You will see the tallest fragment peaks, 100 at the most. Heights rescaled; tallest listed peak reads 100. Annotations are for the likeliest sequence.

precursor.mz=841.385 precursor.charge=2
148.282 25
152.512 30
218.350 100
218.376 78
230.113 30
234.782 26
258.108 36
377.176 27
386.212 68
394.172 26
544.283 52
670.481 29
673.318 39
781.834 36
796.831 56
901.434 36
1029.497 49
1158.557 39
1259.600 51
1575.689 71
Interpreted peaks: {"258.108": "b3-H2O+", "386.212": "y3+", "544.283": "y5+", "673.318": "y6+", "901.434": "y8+", "1029.497": "y9+", "1158.557": "y10+", "1259.600": "y11+"}
ID: TSSFTEQLDEGTPNR, probability 99%
Molecular formula: C69H108N20O29
Explained intensity: 41%
Order not shown by the fragments: T1-F4, L8-D9, G11-T12, P13-R15

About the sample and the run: The sample originates from Homo sapiens. The sample: material: cells; extract: streptavidin pull-down of biotinylated proteins. Peptides were generated by digestion with trypsin. Data acquired on Q Exactive HF. Multiply charged fragments may be listed at their singly charged m/z, since the data were charge-deconvoluted.